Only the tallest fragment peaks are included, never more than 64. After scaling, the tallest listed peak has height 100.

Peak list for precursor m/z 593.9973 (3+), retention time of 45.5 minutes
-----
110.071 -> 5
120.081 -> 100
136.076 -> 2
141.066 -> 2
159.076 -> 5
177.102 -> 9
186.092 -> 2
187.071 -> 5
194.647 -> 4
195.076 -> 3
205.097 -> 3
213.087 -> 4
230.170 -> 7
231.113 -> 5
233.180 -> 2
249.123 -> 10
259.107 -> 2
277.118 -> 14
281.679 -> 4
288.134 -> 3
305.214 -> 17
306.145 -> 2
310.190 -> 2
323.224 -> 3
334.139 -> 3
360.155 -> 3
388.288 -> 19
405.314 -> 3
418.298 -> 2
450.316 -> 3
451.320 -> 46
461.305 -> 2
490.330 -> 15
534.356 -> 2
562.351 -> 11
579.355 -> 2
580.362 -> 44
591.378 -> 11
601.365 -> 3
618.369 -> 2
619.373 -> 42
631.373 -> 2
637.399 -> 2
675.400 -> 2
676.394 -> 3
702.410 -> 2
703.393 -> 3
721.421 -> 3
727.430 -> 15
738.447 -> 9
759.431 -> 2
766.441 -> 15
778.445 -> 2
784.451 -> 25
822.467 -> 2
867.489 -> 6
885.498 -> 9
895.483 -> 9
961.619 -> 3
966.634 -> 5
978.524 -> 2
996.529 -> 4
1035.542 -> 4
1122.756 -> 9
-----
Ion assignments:
120.081 imm(F)
141.066 int. TG-H2O
159.076 int. TG
177.102 int. GF-CO
187.071 int. GE
205.097 int. GF
249.123 int. EF-CO
259.107 int. EF-H2O
277.118 int. EF
281.679 y2-H2O++
288.134 int. TGF-H2O
305.214 intact tag
306.145 int. TGF
310.190 b3++
334.139 int. GEF
405.314 a1
451.320 y1
490.330 b2
562.351 y2-H2O
580.362 y2
591.378 a3
601.365 b3-H2O
619.373 b3
727.430 y3
738.447 a4
766.441 b4
784.451 y4
867.489 y5-H2O
885.498 y5
895.483 b5
978.524 b6-H2O
996.529 b6
1035.542 b7-H2O
Top hit: K[TMTpro]GEFETGFEK[TMTpro]
Match confidence: probable
Molecular formula: C69[13C]14H128N14[15N]4O24; Calculated monoisotopic mass: 1778.9700 Da; Precursor mass error: +0.0 ppm; Share of listed intensity explained: 80%; Cleavages seen: 8 of 9; Measured neutral mass: 1778.970 Da

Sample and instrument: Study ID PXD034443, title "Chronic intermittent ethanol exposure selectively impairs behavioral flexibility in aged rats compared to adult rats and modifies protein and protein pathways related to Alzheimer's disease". Sample origin: Rattus norvegicus. Experimental condition: material: hippocampus; time: young adult (8 weeks old at start); tmt mix: ethanol gavage and water gavage rats; fraction: 21. The proteins were cleaved with trypsin. Mass spectrometer: Q Exactive HF.